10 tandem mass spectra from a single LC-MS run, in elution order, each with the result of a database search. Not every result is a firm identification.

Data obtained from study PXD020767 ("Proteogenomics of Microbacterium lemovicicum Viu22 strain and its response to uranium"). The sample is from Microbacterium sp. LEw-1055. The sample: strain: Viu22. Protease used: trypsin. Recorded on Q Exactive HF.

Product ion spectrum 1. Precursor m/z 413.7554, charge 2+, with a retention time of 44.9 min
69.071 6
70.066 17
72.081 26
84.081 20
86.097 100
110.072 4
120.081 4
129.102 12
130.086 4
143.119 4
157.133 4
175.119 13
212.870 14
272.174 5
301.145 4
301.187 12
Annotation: y1 +R = 175.119, y2 +P = 272.174, imm(P) = 70.066, imm(K-NH3) = 84.081
Possible sequences:
- KAARGAPR (tentative)

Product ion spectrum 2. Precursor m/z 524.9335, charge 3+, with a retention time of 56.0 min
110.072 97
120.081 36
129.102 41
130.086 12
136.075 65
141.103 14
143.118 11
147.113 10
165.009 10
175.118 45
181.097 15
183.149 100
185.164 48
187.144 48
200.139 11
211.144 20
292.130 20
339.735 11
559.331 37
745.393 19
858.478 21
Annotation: no ion series assigned
Possible sequences: no peptide assigned

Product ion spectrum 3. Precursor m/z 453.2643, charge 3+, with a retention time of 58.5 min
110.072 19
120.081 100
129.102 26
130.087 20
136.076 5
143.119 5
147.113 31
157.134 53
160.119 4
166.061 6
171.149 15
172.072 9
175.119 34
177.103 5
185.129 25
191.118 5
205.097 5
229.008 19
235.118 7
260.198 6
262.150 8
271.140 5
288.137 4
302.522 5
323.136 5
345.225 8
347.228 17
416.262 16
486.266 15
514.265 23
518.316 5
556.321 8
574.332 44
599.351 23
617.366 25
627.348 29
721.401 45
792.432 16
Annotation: no ion series assigned
Possible sequences: none found
Several fragments fit a peptide of similar m/z: LAFGTAGLR (2+), giving y1 = 175.119, b2 = 185.129, y3 = 345.225, y4 = 416.262, y6 = 574.332, y7 = 721.401, y8 = 792.432

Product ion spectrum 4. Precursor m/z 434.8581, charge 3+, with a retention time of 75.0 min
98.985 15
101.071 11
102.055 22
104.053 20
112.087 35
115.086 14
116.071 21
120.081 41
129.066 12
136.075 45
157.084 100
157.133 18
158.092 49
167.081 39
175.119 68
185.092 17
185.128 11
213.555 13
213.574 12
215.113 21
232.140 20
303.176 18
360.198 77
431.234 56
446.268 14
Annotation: no ion series assigned
Possible sequences: unknown

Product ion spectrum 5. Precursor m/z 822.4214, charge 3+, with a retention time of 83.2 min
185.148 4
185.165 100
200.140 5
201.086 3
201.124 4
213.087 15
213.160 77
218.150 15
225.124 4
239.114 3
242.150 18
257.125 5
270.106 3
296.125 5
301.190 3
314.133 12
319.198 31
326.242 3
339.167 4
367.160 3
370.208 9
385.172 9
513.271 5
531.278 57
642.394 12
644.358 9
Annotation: no ion series assigned
Possible sequences: unknown

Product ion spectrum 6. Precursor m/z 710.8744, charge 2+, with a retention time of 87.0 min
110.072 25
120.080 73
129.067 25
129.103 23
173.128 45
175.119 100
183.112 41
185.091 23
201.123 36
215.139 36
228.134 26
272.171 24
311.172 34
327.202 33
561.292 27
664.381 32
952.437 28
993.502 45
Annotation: y1 +R = 175.119, y6 = 664.381, y9 +DDV = 993.502, b2 +GA = 129.067, b3 +V = 228.134, b4-H2O = 311.172, int VT-CO = 173.128, int VT-H2O = 183.112, int VT = 201.123, imm(F) = 120.080
Possible sequences:
- GAVTVDDVAIFTGR (tentative)
- GAVTVDDVALFTGR (tentative)

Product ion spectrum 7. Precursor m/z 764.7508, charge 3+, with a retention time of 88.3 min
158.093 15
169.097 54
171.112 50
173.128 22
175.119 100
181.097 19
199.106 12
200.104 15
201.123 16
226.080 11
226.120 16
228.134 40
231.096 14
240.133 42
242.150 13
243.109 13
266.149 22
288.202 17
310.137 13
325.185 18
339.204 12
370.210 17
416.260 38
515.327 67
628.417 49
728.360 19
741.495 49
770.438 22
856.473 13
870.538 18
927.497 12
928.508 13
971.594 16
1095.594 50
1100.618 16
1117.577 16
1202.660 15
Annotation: no ion series assigned
Possible sequences: unassigned

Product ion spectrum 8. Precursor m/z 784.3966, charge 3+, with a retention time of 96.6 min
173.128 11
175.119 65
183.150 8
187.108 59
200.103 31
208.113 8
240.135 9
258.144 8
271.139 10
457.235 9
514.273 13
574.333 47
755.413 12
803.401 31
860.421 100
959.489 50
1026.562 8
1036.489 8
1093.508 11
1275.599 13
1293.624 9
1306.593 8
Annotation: no ion series assigned
Possible sequences: none found

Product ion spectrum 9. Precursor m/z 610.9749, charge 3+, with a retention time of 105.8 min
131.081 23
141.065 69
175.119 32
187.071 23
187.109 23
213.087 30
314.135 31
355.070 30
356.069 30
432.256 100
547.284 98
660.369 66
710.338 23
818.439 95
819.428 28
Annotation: y1 +R = 175.119, y4 +ASV = 432.256, y5 +D = 547.284, y6 +I = 660.369, y8 +SA = 818.439, b2 +AD = 187.071, int VS = 187.109, int DP = 213.087, int PDT = 314.135
Possible sequences:
- ADPDTLAETVSAIDASVR (fairly confident)

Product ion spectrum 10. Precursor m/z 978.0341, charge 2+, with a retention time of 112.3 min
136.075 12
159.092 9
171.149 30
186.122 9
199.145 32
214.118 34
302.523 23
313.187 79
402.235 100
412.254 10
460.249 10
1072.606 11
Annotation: y4 = 402.235, y12 = 1072.606, b2 +VV = 199.145, b3 +N = 313.187, b4 +V = 412.254, a2 = 171.149, int VN-CO = 186.122, int VN = 214.118, imm(W) = 159.092
Possible sequences:
- VVNVWDAVSASAVAALPGTK (fairly confident)